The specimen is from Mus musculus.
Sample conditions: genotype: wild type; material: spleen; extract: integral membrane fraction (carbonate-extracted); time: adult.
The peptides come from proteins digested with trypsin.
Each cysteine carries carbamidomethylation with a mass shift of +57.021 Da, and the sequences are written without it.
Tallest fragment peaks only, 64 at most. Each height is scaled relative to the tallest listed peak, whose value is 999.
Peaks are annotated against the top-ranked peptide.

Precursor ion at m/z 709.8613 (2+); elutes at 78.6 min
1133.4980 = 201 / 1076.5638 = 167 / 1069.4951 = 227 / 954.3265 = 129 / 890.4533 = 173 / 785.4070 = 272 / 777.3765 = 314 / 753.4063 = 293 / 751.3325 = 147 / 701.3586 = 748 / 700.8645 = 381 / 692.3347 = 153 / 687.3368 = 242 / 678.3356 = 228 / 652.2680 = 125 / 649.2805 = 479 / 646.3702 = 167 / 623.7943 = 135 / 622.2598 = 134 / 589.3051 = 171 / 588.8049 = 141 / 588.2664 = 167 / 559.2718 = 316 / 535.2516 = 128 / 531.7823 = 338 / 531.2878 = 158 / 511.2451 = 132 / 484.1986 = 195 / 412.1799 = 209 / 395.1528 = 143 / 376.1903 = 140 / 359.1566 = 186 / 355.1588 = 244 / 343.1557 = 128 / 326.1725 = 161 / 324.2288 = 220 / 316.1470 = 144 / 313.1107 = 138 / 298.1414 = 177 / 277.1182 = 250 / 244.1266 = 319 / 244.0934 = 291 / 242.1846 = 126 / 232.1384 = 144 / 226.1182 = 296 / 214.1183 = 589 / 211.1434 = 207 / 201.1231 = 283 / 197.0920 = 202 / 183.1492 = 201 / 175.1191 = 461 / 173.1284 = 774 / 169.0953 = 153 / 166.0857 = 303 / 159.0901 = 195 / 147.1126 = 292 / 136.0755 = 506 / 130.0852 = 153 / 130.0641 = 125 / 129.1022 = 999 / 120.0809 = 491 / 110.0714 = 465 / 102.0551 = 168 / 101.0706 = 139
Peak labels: 166.0857 = y1 +F, 649.2805 = y5, 777.3765 = y6 +K, 890.4533 = y7 +I, 1076.5638 = y9 +SV, 214.1183 = b2 +VN, 343.1557 = b3 +E, 277.1182 = y2-H2O, 197.0920 = b2-NH3, 412.1799 = b4-H2O, 511.2451 = b5-H2O, 753.4063 = b7-NH3, 298.1414 = int(ESV-H2O), 316.1470 = int(ESV), 355.1588 = int(PEQ), 484.1986 = int(PEQE), 101.0706 = imm(Q), 102.0551 = imm(E), 120.0809 = imm(F)
Interpretation: VNESVIKPEQEF
Certainty: very high
Chemical formula: C63H99N15O22 | Calculated monoisotopic mass: 1417.7089 Da | Matched intensity: 29% | Cleavage: one end was not made by the enzyme